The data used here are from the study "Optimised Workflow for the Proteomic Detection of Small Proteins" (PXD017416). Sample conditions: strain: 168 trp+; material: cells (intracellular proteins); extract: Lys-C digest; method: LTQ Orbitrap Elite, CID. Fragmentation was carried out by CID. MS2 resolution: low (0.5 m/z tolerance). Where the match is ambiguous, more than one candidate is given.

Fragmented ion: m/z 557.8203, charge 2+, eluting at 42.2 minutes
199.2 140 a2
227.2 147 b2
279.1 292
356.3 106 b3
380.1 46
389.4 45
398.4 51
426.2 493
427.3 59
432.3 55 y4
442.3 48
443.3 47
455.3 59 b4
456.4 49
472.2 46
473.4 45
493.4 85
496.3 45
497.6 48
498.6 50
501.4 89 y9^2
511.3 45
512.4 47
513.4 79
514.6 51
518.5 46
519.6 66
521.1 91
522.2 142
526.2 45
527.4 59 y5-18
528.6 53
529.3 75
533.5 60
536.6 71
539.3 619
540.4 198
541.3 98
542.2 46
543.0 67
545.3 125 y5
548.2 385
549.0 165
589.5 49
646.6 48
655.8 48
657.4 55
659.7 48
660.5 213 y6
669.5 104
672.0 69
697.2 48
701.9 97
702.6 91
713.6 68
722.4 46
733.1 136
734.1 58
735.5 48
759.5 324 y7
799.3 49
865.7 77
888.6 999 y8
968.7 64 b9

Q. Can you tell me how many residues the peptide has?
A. Peptide length = 10 residues.

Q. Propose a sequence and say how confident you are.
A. LLEVDLDAVK
Estimated confidence: 0.99
Not ruled out: none

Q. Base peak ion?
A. The ion y8 accounts for m/z 888.6: the last 8 residues (EVDLDAVK), charge 1+.

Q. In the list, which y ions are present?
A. y4, y5, y6, y7, y8 and y9.